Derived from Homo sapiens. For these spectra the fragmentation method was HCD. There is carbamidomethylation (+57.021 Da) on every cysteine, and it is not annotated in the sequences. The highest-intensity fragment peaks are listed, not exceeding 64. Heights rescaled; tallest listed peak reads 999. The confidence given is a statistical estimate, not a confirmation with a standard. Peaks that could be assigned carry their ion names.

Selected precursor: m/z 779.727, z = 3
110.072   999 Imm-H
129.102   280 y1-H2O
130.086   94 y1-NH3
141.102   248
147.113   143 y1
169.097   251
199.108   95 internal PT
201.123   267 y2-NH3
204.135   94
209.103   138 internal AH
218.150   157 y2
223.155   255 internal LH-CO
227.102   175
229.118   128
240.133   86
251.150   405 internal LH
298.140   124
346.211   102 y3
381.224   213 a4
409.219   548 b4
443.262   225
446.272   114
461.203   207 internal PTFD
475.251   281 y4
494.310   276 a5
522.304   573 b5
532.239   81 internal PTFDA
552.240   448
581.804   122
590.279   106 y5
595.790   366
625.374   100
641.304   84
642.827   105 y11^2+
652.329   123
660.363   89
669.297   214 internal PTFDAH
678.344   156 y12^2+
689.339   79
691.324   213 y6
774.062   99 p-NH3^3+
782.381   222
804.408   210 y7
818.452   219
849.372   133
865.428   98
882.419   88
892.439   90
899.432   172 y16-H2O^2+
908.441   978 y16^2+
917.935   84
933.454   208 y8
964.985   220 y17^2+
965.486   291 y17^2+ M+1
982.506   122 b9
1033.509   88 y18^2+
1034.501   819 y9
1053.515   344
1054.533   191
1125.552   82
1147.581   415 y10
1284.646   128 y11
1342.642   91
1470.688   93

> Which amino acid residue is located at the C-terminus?
K, that is, lysine.

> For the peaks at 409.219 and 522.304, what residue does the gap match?
Peak-to-peak difference 113.085; matches leucine or isoleucine (L/I), residue mass 113.084.

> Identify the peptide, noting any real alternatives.
ASLHLPTFDAHLTELTDEQAK
Match confidence: 99%
Other candidates: none